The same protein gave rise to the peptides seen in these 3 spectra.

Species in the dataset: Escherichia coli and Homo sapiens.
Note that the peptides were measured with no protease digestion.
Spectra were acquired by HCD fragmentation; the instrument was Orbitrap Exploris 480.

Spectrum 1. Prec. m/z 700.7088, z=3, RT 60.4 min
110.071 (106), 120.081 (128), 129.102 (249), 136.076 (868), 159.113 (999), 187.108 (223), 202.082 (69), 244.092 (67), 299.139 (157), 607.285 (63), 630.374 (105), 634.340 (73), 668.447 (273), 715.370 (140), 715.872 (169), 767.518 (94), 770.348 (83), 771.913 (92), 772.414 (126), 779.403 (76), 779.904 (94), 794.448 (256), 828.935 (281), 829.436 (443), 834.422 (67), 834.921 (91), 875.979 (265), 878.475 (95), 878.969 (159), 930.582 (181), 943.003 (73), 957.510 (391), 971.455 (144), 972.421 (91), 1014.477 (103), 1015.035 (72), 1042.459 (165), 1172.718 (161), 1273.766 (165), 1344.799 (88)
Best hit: SVYYNEATGGKYVPRAILV 99%
Peak identities: 668.45 = y6, 767.52 = y7, 930.58 = y8, 1172.72 = y11, 1273.77 = y12, 1344.80 = y13, 794.45 = y15^2, 875.98 = y16^2, 957.51 = y17^2, 187.11 = b2, 1042.46 = b10, 834.42 = b15-H2O^2, 159.11 = a2, 244.09 = internal-NE, 136.08 = Y immonium, 834.92 = b15-H2O^2+i

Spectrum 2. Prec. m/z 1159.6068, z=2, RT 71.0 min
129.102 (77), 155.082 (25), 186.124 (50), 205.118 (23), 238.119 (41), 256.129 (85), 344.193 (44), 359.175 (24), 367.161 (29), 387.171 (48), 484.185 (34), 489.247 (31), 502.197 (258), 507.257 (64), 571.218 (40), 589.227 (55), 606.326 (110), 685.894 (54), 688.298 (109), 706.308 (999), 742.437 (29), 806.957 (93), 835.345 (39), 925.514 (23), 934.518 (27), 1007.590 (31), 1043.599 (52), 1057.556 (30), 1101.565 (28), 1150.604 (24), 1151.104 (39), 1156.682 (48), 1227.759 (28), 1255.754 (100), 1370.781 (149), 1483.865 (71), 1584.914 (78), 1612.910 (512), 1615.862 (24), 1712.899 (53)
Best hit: TGGKYVPRAILVDLEPGTMDSV 99%
Peak identities: 205.12 = y2, 706.31 = y7, 835.35 = y8, 1712.90 = y16, 344.19 = b4, 507.26 = b5, 606.33 = b6, 1043.60 = b10, 1156.68 = b11, 1255.75 = b12, 1370.78 = b13, 685.89 = b13^2, 1483.87 = b14, 742.44 = b14^2, 1612.91 = b15, 806.96 = b15^2, 934.52 = b18^2, 1057.56 = b20^2, 688.30 = y7-H2O, 489.25 = b5-H2O, 925.51 = b18-H2O^2, 1227.76 = a12, 1584.91 = a15, 1150.60 = prec-H2O^2, 1151.10 = prec-NH3^2, 155.08 = internal-PG, 186.12 = internal-GK, 238.12 = internal-PGT-H2O, 256.13 = internal-PGT, 387.17 = internal-PGTM, 502.20 = internal-PGTMD, 589.23 = internal-PGTMDS

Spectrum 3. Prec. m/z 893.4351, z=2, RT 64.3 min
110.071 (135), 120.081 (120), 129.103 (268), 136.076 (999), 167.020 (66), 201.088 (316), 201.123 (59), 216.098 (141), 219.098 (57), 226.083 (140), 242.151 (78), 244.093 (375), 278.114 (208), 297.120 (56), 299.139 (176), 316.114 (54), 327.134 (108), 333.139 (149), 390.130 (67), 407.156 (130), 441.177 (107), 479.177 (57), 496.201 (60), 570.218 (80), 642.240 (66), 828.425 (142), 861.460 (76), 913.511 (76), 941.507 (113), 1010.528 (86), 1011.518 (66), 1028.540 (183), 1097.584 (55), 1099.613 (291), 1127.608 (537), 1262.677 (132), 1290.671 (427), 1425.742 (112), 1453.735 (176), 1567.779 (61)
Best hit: SDLQLDRISVYYNEA 98%
Peak identities: 219.10 = y2, 333.14 = y3, 496.20 = y4, 828.43 = b7, 941.51 = b8, 1028.54 = b9, 1127.61 = b10, 1290.67 = b11, 1453.74 = b12, 1567.78 = b13, 201.09 = y2-H2O, 316.11 = y3-NH3, 479.18 = y4-NH3, 642.24 = y5-NH3, 1010.53 = b9-H2O, 1011.52 = b9-NH3, 913.51 = a8, 1099.61 = a10, 1262.68 = a11, 1425.74 = a12, 201.12 = internal-IS, 216.10 = internal-NE-CO, 226.08 = internal-NE-H2O, 242.15 = internal-LQ, 244.09 = internal-NE, 278.11 = internal-YN, 299.14 = internal-YY-CO, 327.13 = internal-YY, 407.16 = internal-YNE, 441.18 = internal-YYN, 570.22 = internal-YYNE, 136.08 = Y immonium

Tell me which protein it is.
Tubulin beta chain (TUBB, P07437, Homo sapiens).

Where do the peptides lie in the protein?
SDLQLDRISVYYNEA (40-54), SVYYNEATGGKYVPRAILV (48-66), TGGKYVPRAILVDLEPGTMDSV (55-76).

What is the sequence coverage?
37 of 444 residues (8%).